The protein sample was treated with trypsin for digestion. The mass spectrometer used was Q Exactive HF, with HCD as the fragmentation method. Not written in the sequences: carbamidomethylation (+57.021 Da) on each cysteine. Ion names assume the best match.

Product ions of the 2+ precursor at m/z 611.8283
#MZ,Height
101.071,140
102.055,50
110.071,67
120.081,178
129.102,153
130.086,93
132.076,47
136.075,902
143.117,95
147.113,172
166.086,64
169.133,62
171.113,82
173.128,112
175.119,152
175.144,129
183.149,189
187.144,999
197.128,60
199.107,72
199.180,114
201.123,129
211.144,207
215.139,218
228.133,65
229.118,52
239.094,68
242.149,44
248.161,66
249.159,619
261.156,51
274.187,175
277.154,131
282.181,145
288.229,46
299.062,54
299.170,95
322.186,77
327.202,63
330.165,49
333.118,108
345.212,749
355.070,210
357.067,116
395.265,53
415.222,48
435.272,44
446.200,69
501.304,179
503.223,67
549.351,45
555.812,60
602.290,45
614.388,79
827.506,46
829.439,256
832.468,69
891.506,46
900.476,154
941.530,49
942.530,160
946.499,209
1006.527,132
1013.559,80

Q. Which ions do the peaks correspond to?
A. y1-H2O (129.102), y1-NH3 (130.086), imm. Y (136.075), y1 (147.113), y5-H2O 2+ (242.149), y2 (248.161), a2 (249.159), b2 (277.154), y3-H2O (327.202), y3 (345.212), y5 (501.304), int. NW[Dioxidation]IG (503.223), y6 (614.388), y7 (832.468), y8 (946.499)

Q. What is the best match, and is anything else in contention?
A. YLNW[Dioxidation]IGVPTK
Estimated confidence: high

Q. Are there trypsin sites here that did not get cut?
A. The peptide contains none.

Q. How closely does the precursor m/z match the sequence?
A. Error in ppm: +2.2 (calculated m/z 611.8270).